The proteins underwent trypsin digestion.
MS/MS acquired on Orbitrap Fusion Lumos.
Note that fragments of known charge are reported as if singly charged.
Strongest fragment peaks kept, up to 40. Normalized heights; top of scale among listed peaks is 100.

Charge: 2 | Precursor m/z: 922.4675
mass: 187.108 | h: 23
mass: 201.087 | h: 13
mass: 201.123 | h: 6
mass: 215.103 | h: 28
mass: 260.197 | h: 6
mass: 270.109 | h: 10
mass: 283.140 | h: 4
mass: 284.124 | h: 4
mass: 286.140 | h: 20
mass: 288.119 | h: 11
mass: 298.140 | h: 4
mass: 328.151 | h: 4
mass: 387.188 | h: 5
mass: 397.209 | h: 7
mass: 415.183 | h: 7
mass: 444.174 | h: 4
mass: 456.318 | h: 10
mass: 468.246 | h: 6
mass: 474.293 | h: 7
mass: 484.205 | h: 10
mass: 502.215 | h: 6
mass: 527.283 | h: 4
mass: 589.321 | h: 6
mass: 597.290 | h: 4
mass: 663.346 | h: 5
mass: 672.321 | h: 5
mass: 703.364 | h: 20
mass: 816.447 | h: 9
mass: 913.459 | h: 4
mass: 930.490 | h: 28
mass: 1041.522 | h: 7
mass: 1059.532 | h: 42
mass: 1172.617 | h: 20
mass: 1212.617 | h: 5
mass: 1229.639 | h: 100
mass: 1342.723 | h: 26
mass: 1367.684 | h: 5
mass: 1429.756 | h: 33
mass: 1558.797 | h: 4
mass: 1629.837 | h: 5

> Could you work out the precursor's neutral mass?
The value is 1842.920 Da, the product of (m/z − 1.00728) and 2.

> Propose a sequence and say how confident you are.
DVAESLGLENINDDVLK
Match confidence: very strong

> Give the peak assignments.
187.11 (a2), 201.09 (internal-AE), 201.12 (internal-SL), 215.10 (b2), 260.20 (y2), 270.11 (internal-AES-H2O), 286.14 (b3), 288.12 (internal-AES), 387.19 (a4), 415.18 (b4), 444.17 (internal-NDDV), 474.29 (y4), 484.21 (b5-H2O), 502.22 (b5), 589.32 (y5), 597.29 (b6-H2O), 663.35 (y12-NH3²⁺), 672.32 (b7), 703.36 (y6), 816.45 (y7), 913.46 (precursor-H2O²⁺), 930.49 (y8), 1041.52 (y9-H2O), 1059.53 (y9), 1172.62 (y10), 1212.62 (y11-NH3), 1229.64 (y11), 1342.72 (y12), 1429.76 (y13), 1558.80 (y14), 1629.84 (y15)

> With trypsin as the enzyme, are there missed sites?
Missed cleavages: none.

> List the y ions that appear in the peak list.
y2, y4, y5, y6, y7, y8, y9, y10, y11, y12, y13, y14 and y15.